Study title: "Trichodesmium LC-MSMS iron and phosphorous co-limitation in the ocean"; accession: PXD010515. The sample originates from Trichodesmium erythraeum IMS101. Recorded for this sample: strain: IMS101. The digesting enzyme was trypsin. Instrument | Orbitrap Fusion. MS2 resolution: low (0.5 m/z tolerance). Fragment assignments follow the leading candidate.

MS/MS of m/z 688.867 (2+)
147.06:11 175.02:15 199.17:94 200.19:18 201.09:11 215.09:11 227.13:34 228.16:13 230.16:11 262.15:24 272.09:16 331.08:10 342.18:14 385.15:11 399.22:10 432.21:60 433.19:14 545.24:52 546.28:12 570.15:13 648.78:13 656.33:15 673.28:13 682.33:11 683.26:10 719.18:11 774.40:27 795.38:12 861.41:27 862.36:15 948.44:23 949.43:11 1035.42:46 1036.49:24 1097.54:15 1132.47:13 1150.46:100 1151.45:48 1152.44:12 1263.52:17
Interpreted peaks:
1150.46 → y_11
199.17 → a_2
432.21 → y_4
545.24 → y_5
1151.45 → y_11 iso1
1035.42 → y_10
227.13 → b_2
861.41 → y_8
774.40 → y_7
1036.49 → y_10 iso1
262.15 → y_2
948.44 → y_9
1263.52 → y_12
862.36 → y_8 iso1
1097.54 → b_11-H2O
656.33 → y_6-NH3
433.19 → y_4 iso1
342.18 → b_3
673.28 → y_6
1132.47 → y_11-H2O
546.28 → y_5 iso1
949.43 → y_9 iso1
147.06 → y_1
Ranking:
  ILDSSSTQLGLDK | confident, 99%
Modifications: none
Monoisotopic mass: 1375.7195 Da
Share of listed intensity explained: 77%
Bond coverage: 11 of 12
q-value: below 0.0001
Organism: Trichodesmium erythraeum
Residues whose order the peaks leave open: G10-L11